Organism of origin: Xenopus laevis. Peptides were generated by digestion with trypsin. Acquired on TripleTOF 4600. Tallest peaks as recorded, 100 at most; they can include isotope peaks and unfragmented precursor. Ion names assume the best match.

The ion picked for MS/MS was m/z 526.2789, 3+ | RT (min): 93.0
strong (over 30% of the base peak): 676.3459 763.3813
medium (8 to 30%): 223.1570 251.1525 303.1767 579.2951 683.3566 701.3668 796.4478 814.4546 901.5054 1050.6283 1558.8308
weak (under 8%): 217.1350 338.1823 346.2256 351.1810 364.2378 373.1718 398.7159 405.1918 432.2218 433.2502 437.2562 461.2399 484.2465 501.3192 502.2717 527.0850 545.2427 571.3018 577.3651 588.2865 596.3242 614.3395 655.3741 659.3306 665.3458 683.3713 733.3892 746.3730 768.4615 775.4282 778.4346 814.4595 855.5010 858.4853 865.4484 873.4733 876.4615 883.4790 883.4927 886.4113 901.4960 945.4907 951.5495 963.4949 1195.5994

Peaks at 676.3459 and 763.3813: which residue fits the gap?
The distance between the peaks is 87.0354, which fits the residue mass of serine (S), 87.0320.

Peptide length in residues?
Its length is 13 residues.

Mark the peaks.
ion	m/z
y2	303.1767
y3	432.2218
y4	579.2951
y5	676.3459
y6	763.3813
y7	876.4615
y8	963.4949
b2	251.1525
b3	364.2378
b5	614.3395
b6	701.3668
b6^2	351.1810
b7	814.4546
b8	901.4960
y5-NH3	659.3306
y8-H2O	945.4907
y10-H2O	1195.5994
b3-H2O	346.2256
b4-H2O	433.2502
b4-H2O^2	217.1350
b5-H2O	596.3242
b6-H2O	683.3566
b7-H2O	796.4478
b7-H2O^2	398.7159
b8-H2O	883.4790
a2	223.1570

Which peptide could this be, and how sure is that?
HIISYSLSPFEQR
Confidence in the match: very strong

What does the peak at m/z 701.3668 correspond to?
Peak at m/z 701.3668, assigned b6: the first 6 residues (HIISYS), charge 1+.

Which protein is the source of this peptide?
Cytochrome b-c1 complex subunit 8 (uqcrq.L, Q2TAT7), residues 13 to 25.

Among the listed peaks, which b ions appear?
b2, b3, b5, b6, b7 and b8.